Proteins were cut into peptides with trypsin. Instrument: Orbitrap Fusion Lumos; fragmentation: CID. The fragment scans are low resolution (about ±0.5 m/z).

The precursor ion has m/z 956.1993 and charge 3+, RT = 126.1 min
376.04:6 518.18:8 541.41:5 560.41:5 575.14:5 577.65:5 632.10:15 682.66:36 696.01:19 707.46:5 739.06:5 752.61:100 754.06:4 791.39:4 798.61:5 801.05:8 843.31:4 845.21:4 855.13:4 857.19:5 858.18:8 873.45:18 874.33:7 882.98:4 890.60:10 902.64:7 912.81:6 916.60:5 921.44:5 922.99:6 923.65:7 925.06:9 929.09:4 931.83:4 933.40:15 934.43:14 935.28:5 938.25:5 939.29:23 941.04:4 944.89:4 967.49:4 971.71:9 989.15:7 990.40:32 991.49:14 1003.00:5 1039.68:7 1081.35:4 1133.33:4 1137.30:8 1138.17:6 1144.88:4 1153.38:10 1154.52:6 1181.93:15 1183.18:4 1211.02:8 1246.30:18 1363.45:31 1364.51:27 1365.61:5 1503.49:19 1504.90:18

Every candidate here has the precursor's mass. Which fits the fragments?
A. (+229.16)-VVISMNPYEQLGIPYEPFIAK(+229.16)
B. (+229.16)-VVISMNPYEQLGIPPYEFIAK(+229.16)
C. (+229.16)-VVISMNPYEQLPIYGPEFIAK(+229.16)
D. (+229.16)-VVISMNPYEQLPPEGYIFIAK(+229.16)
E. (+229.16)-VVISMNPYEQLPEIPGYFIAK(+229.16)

C - (+229.16)-VVISMNPYEQLPIYGPEFIAK(+229.16).

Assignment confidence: high
Assignments:
y1: 376.04
y10^2: 682.66
b10^2: 696.01
y4: 707.46
b11^2: 752.61
b6: 873.45
b6 13C: 874.33
y6: 933.40
b14^2: 939.29
b15^2: 967.49
y7: 990.40
y7 13C: 991.49
b8: 1133.33
y8: 1153.38
y8 13C: 1154.52
b20^2: 1246.30
y10: 1363.45
y10 13C: 1364.51
b11: 1503.49